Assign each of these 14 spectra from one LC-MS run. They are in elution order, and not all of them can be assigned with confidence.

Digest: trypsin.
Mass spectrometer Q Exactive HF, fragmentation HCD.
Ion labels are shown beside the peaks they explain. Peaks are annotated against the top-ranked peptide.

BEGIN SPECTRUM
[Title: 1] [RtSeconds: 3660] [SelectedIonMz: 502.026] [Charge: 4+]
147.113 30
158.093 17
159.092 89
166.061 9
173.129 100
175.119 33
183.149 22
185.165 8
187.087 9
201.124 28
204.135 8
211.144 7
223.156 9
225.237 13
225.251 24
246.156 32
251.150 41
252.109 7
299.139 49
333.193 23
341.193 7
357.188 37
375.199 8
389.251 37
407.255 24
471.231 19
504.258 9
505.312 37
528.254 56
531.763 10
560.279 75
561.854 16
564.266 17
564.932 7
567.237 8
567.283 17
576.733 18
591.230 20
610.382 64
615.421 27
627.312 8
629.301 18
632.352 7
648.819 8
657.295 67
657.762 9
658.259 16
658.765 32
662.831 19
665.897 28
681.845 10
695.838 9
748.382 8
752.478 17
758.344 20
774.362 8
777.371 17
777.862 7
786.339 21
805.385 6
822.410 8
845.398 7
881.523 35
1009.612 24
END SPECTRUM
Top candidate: unknown

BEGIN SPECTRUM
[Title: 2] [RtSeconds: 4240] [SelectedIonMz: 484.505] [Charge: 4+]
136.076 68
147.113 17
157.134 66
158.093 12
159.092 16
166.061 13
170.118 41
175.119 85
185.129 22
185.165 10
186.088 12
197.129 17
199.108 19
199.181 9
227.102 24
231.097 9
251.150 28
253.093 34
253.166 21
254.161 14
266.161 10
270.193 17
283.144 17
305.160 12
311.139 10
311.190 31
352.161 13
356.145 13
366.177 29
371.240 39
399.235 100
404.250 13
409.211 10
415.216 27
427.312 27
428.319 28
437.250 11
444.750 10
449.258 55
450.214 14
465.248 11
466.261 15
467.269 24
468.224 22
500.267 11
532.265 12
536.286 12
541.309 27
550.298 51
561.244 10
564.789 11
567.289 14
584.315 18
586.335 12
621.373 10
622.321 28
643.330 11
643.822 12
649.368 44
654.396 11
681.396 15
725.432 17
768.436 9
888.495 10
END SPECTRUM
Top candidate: unknown

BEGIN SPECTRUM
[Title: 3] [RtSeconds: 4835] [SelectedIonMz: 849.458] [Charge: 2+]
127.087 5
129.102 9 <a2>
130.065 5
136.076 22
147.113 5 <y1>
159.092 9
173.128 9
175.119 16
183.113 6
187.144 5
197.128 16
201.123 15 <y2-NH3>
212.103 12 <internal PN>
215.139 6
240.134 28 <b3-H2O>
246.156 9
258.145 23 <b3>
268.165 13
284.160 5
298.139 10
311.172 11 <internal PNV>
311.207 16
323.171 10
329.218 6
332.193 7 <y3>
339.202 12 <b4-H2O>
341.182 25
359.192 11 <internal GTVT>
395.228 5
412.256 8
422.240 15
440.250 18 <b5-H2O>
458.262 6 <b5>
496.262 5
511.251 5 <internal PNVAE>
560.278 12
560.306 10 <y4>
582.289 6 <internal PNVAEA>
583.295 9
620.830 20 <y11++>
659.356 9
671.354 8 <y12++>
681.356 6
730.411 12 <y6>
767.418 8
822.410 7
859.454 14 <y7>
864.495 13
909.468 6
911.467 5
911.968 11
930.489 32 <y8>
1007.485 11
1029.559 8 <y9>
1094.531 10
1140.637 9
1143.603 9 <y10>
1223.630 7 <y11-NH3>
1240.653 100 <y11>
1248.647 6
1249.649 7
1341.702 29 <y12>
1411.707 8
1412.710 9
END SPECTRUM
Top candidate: VGTVTPNVAEAVK[Succinyl]NAK
Certainty: 90%
Chemical formula: C73H124N20O26
Bond coverage: 11 of 15
Residues whose order the peaks leave open: V1-T3, A11-V12, N14-A15

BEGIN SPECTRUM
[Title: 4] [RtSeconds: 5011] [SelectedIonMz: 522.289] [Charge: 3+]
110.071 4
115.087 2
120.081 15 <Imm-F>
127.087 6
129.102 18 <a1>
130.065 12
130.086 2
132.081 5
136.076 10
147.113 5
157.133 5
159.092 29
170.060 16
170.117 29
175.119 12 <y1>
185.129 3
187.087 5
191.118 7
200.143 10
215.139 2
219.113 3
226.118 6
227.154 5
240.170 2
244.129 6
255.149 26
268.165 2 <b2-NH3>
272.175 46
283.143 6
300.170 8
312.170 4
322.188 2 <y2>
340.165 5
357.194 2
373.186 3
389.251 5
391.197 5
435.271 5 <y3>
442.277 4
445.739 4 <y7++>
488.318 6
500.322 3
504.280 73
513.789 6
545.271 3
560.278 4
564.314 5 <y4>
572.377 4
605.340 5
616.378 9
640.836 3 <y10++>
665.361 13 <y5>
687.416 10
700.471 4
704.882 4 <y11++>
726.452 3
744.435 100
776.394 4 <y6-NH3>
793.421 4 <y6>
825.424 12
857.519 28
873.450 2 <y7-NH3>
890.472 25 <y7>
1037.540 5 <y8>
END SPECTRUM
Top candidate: [Carbamyl]-LKDKFPQTELFR
Certainty: 55%
Alternatives: LK[Carbamyl]DKFPQTELFR (35%)

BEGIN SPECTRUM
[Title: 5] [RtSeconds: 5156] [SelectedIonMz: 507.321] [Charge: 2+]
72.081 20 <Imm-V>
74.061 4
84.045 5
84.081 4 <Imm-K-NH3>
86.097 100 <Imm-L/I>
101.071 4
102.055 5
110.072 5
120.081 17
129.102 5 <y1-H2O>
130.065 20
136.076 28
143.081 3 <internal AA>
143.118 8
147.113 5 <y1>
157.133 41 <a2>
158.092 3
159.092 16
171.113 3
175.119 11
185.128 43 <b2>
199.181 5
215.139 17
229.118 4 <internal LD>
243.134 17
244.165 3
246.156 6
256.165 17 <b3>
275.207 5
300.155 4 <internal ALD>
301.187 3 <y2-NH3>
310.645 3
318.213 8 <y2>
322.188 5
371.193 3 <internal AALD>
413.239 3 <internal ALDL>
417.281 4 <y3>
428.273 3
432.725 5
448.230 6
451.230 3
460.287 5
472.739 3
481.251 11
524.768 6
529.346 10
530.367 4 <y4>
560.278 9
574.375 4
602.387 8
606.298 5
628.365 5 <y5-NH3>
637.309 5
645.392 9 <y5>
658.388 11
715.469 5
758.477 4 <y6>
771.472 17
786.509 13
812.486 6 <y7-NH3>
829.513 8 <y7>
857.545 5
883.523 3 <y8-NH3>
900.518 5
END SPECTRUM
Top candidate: LAALDLVK[Carbamyl]K
Certainty: 90%
Chemical formula: C46H84N12O13
Bond coverage: 7 of 8
Residues whose order the peaks leave open: L1-A2

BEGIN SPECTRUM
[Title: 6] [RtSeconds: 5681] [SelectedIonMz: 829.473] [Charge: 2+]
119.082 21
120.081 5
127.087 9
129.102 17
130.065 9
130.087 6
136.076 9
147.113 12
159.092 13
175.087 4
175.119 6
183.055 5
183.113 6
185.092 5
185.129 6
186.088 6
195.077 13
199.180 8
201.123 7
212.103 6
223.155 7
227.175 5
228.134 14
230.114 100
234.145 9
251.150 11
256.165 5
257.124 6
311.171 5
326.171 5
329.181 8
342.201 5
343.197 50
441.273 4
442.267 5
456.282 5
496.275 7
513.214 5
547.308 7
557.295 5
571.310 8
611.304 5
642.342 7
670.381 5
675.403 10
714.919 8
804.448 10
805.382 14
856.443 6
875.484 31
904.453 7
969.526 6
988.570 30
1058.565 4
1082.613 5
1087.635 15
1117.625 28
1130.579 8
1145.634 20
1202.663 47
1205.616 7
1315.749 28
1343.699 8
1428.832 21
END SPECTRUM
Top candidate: unidentified

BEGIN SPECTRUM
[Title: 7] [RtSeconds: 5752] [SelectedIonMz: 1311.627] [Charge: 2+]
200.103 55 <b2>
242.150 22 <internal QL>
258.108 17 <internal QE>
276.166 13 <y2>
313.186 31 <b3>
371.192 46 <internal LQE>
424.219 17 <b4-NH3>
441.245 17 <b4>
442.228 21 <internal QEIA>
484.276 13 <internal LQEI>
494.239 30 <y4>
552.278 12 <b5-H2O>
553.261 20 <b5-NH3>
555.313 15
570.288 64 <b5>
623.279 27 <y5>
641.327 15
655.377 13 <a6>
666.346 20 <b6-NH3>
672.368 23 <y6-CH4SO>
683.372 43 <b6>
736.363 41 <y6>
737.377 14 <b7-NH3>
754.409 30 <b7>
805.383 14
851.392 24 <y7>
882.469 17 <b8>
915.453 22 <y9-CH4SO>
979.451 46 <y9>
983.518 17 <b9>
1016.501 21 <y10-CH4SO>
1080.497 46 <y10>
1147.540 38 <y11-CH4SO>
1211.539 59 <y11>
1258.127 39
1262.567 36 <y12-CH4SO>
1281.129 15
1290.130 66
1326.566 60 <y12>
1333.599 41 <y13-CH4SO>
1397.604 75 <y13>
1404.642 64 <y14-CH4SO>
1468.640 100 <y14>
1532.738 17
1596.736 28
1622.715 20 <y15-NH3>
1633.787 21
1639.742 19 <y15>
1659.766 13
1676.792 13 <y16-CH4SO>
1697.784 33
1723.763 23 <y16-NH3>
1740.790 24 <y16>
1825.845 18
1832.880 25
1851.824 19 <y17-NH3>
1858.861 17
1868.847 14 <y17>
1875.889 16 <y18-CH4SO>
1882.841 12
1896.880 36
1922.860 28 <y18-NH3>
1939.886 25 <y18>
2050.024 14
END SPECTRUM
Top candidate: AQLQEIAQTK[Carbamyl]AADMTGADIEAM[Oxidation]TR
Certainty: 90%
Chemical formula: C106H180N32O41S2
Bond coverage: 19 of 23
Residues whose order the peaks leave open: A1-Q2, G16-A17, A21-M22, T23-R24

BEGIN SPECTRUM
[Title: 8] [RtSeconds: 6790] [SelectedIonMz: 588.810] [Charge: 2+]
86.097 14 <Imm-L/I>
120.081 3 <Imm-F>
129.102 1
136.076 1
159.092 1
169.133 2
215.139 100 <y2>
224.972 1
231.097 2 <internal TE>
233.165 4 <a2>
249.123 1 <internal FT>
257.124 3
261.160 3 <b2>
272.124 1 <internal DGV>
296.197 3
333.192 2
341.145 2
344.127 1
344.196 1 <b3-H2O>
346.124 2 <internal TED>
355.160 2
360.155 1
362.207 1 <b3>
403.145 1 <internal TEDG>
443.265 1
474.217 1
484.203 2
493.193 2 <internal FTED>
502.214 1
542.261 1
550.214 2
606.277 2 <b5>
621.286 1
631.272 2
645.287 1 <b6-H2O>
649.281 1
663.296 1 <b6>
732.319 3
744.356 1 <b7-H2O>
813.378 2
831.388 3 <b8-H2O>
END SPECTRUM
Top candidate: IFTEDGVSIPV
Certainty: 99%
Chemical formula: C54H85N11O18
Bond coverage: 5 of 10
Specificity: one end was not made by the enzyme
Residues whose order the peaks leave open: I1-F2, E4-D5, V7-I9, P10-V11

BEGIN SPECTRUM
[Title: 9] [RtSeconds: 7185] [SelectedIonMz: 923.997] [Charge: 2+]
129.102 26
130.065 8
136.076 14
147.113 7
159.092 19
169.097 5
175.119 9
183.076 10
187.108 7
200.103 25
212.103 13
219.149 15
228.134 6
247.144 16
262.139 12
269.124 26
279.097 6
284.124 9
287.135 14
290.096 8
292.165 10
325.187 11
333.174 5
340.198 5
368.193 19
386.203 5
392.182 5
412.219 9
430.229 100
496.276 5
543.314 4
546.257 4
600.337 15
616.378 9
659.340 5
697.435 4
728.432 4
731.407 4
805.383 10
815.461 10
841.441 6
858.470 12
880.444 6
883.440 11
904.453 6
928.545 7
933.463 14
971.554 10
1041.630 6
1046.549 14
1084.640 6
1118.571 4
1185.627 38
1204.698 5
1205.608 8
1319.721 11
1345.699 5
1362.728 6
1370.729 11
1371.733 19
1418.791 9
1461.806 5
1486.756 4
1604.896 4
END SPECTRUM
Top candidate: unknown

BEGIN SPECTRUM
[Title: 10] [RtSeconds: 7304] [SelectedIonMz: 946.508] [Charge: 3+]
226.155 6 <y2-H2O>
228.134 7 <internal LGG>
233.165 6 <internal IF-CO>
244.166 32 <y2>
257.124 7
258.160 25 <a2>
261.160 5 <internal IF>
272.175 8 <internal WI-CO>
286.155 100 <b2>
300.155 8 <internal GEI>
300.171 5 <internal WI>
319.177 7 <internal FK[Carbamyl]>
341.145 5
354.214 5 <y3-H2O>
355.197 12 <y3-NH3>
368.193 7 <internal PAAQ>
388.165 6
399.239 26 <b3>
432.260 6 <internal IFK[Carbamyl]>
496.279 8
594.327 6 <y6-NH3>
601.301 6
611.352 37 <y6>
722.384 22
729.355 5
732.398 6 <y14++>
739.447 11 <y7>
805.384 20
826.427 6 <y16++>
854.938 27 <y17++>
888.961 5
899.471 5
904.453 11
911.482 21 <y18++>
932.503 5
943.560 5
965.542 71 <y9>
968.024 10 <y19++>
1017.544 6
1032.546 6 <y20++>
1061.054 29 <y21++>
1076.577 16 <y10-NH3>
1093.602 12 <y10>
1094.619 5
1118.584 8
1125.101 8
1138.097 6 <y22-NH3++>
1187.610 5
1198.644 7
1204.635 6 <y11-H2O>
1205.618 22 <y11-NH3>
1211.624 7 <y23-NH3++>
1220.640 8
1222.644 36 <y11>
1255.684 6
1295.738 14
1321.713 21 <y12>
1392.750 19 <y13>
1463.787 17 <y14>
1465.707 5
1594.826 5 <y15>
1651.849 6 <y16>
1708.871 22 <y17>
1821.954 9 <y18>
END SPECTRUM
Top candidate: VWIFK[Carbamyl]GEILGGMAAVEQPEKPAAQPK
Certainty: 90%
Chemical formula: C130H205N33O36S
Bond coverage: 18 of 25
Residues whose order the peaks leave open: V1-W2, F4-K5, P18-E19, P21-Q24, P25-K26

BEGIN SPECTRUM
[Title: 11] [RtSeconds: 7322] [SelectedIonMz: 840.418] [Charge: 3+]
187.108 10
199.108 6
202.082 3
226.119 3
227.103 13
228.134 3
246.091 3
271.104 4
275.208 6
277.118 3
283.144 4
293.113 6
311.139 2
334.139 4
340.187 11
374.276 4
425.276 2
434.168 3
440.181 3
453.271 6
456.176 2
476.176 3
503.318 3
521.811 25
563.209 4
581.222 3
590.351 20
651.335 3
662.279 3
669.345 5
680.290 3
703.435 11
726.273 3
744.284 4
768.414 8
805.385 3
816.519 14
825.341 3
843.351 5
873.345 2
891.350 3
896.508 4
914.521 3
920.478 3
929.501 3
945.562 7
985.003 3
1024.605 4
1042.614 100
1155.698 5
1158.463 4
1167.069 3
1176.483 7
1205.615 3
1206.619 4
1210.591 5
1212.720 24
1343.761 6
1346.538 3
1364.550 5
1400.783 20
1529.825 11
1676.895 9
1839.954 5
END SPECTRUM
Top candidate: no peptide assigned

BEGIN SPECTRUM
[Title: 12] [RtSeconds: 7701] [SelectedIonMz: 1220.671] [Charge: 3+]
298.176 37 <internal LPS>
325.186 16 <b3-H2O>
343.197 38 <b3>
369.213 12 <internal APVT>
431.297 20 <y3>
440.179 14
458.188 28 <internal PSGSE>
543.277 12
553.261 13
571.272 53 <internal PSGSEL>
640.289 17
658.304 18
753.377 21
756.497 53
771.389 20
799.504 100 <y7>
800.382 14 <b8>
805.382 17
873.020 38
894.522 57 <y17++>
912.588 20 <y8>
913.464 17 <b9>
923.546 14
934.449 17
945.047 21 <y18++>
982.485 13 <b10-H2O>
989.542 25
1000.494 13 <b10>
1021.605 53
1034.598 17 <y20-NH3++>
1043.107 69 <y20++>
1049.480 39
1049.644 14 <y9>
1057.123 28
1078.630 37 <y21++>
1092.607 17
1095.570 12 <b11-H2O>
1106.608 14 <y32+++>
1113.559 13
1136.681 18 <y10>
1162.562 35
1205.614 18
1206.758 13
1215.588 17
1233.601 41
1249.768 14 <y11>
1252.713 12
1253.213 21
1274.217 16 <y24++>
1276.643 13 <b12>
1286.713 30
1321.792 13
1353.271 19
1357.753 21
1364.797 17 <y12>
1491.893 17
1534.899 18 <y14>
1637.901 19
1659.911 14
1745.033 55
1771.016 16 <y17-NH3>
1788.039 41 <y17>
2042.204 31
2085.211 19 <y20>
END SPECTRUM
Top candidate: TQLPSGSELSLYDIAPVTPGVAVDLSHIPTAVK[Carbamyl]IK
Certainty: 90%
Chemical formula: C165H271N41O52
Bond coverage: 18 of 34
Residues whose order the peaks leave open: T1-L3, P4-E8, D13-I14, P16-V17, P19-V21, A22-V23, P29-V32, K33-K35

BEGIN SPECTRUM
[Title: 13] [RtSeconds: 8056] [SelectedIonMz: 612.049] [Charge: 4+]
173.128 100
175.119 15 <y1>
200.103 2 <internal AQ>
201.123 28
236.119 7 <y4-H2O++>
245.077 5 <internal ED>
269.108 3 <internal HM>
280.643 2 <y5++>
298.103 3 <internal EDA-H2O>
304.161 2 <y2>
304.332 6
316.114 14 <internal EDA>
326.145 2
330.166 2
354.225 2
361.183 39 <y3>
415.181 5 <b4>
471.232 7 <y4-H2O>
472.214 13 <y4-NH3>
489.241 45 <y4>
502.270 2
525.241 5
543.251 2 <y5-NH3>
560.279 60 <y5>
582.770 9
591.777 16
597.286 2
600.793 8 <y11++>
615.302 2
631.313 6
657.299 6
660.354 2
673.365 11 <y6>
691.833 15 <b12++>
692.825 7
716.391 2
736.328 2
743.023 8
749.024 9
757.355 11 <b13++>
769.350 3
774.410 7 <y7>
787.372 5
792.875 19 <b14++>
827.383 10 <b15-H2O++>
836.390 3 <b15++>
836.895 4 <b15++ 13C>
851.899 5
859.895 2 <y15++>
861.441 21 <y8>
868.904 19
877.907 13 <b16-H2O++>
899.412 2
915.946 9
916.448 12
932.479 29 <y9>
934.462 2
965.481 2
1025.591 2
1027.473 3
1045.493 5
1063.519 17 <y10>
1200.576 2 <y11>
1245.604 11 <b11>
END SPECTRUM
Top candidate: AVEDAVK[Methyl]EM[Oxidation]LEHMASTLAQGER
Certainty: 60%
Alternatives: AVED[Methyl]AVKEM[Oxidation]LEHMASTLAQGER (10%); AVEDAVKE[Methyl]M[Oxidation]LEHMASTLAQGER (5%); AVEDAVKEM[Oxidation]LE[Methyl]HMASTLAQGER (5%)

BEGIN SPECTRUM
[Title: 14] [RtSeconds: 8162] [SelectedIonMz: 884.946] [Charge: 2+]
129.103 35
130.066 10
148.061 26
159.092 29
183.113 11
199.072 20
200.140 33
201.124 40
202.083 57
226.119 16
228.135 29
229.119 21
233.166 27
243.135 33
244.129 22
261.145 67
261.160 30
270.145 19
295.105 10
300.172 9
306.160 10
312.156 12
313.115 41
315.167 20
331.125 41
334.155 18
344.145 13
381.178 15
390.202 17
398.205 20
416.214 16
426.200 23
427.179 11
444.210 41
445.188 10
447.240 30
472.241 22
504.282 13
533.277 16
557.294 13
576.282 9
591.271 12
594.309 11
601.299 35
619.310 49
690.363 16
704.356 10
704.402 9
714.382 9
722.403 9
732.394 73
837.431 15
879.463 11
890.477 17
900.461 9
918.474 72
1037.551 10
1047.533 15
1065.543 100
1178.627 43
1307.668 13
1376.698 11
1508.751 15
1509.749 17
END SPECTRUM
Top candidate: no reliable match